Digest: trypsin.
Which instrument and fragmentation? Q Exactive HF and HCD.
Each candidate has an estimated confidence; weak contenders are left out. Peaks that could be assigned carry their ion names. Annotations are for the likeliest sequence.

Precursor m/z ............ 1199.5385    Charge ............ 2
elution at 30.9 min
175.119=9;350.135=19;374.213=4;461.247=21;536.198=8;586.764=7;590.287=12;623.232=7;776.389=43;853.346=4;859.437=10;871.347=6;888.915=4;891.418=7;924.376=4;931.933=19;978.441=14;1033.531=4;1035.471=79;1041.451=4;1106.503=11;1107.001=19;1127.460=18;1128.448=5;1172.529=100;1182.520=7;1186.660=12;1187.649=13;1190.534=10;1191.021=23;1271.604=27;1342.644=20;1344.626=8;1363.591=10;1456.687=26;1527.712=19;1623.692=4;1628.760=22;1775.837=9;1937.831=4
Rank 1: unidentified